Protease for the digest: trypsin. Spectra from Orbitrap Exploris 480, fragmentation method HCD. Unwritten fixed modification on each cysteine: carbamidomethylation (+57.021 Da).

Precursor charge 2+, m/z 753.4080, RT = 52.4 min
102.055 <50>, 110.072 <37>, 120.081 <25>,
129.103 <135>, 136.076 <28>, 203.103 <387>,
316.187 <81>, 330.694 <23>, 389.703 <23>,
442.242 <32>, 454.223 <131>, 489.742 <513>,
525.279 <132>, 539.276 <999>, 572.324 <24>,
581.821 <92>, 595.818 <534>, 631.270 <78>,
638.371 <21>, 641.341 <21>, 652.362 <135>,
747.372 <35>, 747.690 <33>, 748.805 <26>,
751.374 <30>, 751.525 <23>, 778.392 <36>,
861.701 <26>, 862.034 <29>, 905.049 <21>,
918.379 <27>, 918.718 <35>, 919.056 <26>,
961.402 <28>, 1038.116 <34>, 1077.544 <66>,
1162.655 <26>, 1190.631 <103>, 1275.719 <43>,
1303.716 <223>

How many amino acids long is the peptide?
14 amino acid residues.

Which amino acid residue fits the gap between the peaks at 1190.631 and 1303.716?
The residue matching the gap of 113.085 is leucine or isoleucine (L/I), residue mass 113.084.

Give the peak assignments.
mz,ion
203.10,y2 +PS
316.19,y3 +L
442.24,b4
641.34,b6 +AQ
778.39,b7 +H
389.70,b7 2+
454.22,b8 2+ +E
489.74,b9 2+ +A
1077.54,b10 +V
539.28,b10 2+
1190.63,b11 +I
595.82,b11 2+
1303.72,b12 +L
652.36,b12 2+
1275.72,a12
102.06,E immonium
110.07,H immonium

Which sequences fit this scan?
RAVDAQHEAVILPS - 0.99